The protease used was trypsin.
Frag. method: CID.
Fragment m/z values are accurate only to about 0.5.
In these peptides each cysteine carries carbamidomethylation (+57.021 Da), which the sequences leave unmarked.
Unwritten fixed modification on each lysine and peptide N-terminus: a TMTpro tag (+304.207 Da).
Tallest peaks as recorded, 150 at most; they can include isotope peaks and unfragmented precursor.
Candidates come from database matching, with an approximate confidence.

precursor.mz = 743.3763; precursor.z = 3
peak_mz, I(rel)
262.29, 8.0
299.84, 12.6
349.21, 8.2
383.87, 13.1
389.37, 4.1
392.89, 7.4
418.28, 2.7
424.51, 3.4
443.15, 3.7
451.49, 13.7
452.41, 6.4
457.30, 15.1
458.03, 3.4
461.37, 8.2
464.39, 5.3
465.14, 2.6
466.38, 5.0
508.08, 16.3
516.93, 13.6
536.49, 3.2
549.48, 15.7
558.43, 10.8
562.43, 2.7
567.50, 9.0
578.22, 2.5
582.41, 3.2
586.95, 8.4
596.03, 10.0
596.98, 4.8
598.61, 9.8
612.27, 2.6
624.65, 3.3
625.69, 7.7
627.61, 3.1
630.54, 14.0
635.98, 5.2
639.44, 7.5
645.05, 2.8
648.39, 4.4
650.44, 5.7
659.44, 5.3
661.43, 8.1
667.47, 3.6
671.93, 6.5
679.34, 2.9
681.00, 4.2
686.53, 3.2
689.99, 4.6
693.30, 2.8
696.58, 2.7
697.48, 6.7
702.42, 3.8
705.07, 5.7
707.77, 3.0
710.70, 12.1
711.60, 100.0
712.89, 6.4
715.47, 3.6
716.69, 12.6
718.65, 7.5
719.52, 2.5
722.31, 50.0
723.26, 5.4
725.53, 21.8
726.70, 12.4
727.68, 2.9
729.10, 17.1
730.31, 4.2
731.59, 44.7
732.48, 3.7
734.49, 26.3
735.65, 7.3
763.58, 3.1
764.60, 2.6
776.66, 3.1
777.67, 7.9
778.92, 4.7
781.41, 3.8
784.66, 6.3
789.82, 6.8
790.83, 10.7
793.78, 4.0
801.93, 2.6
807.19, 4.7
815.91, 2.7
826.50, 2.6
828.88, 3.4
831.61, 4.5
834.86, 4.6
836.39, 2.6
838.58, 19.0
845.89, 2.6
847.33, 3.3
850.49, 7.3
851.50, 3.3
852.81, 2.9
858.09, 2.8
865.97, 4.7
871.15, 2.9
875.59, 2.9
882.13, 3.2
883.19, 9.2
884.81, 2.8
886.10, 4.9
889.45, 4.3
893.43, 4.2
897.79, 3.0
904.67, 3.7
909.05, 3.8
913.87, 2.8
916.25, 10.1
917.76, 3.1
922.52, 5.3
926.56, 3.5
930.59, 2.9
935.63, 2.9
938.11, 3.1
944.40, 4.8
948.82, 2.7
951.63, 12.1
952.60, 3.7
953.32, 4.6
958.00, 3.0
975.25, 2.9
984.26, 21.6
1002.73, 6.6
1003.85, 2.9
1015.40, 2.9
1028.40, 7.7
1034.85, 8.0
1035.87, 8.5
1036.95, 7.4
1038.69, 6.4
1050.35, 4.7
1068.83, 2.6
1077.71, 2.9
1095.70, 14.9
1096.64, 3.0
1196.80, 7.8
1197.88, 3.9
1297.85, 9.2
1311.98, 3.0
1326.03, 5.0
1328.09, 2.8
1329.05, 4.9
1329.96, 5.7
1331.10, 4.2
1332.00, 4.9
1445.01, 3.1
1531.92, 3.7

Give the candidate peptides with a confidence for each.
GVHVSFTTGSTDSLASDSR
Confidence: 99%
Close rivals: none in contention

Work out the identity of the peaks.
y2 (262.29); b3++ (299.84); b4++ (349.21); b2 (461.37); b7++ (516.93); b8++ (567.50); b9-H2O++ (586.95); b9++ (596.03); y12++ or b3 (598.61); b10-H2O++ (630.54); y6 (648.39); b4 (697.48); b13++ (790.83); b14-H2O++ (838.58); y8 (850.49); y8 13C (851.50); b15++ (883.19); y9 (951.63); y9 13C (952.60); b17++ (984.26); y11 (1095.70); y11 13C (1096.64)

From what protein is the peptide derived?
Inactive tyrosine-protein kinase PRAG1 (PRAG1, Q86YV5), residues 750 to 768.

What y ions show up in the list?
y2, y6, y8, y9 and y11.